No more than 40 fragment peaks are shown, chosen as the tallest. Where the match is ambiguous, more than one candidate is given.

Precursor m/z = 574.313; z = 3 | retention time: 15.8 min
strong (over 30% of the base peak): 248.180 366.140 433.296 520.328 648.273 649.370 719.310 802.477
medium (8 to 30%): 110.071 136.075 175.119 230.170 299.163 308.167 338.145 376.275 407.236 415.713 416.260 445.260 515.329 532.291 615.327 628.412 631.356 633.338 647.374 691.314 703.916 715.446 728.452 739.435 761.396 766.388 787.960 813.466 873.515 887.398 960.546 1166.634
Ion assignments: 175.119 -> y1 | 416.260 -> y3 | 515.329 -> y4 | 628.412 -> y5 | 715.446 -> y6 | 802.477 -> y7 | 873.515 -> y8 | 960.546 -> y9 | 445.260 -> b2 | 532.291 -> b3 | 633.338 -> b4 | 761.396 -> b5 | 615.327 -> b4-H2O | 230.170 -> whole tag
Top hit: (tmt)-SQSTQSASSLVLQR (prob. 90%)
Formula: C68[13C]4H126N21[15N]O26 | Bonds covered: 11 of 13 | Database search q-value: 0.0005 | Protein: Mating factor A secretion protein STE6-like protein (CTHT_0025690, G0S617) | Protein positions: 739-752 | Protein's organism: Chaetomium thermophilum | Precursor neutral mass: 1719.917 Da

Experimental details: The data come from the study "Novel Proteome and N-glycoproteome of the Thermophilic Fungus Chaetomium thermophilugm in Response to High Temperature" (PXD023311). Derived from Thermochaetoides thermophila. Conditions of this sample: strain: CGMCC 3.17990; material: mycelium; medium: CCM medium; time: 3 days growth; temperature: 30, 50 and 55 °C mixed in one TMT set; fraction: 16. The digest was prepared with trypsin. The fragmentation method was HCD, and the measurements were made on Q Exactive Plus.